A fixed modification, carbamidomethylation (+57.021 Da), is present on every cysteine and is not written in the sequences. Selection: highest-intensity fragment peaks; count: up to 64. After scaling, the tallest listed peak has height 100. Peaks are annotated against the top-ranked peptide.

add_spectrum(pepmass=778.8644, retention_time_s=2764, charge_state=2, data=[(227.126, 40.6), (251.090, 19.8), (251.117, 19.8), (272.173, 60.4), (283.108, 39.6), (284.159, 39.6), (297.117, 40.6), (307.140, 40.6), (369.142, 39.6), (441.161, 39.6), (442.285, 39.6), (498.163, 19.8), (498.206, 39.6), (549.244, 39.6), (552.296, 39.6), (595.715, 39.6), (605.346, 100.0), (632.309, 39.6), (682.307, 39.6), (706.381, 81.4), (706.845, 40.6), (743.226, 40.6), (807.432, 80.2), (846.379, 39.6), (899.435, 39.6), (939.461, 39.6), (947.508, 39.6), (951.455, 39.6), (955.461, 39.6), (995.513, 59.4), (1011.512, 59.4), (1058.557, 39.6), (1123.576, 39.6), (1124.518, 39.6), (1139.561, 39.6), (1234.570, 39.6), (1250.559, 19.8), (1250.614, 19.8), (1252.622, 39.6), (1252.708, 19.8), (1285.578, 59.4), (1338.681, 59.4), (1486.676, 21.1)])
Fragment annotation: y2 = 272.173, y4 = 442.285, y5 = 605.346, y6 = 706.381, y7 = 807.432, y9-CH4SO = 947.508, y9 = 1011.512, y10 = 1139.561, y11-NH3 = 1250.559, b12 = 1285.578
Ranked matches:
1) MASQQGM[Oxidation]TTYGLPR (confidence 0.60)
2) M[Oxidation]ASQQGMTTYGLPR (confidence 0.35)
The fragments leave the site open.

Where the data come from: Sample: Oncorhynchus mykiss. Sample conditions: material: posterior intestinal mucosa; treatment: mock exposure (sterile tryptic soya broth); time: 3 days post exposure; extract: FASP tryptic digest. Peptides were generated by digestion with trypsin. Spectra from TripleTOF 5600.